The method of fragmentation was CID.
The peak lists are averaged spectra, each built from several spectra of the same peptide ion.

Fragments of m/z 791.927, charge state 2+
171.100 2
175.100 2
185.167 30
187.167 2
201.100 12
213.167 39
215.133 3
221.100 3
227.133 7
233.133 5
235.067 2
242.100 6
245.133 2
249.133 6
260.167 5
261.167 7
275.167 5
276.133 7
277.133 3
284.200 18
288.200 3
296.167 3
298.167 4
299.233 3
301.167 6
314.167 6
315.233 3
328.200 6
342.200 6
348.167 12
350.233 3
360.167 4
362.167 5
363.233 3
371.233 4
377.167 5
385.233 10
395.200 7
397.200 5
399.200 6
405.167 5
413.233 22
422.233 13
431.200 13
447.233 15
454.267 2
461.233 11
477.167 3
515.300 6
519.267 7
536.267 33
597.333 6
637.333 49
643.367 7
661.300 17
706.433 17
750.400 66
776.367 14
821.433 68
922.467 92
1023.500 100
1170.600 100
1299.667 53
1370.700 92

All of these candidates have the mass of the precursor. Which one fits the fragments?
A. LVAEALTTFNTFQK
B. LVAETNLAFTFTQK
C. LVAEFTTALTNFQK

Pick C, LVAEFTTALTNFQK. A count of matched b and y ions gives 9 for A, 7 for B and 13 for C.

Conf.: very strong, 99%
Assignments: 275.167: y2+, 422.233: y3+, 536.267: y4+, 637.333: y5+, 750.400: y6+, 821.433: y7+, 922.467: y8+, 1023.500: y9+, 1170.600: y10+, 1299.667: y11+, 1370.700: y12+, 213.167: b2+, 284.200: b3+, 413.233: b4+, 519.267: y4-NH3+, 643.367: b6-H2O+, 185.167: a2+, 385.233: a4+, 215.133: int LT, 276.133: int FQ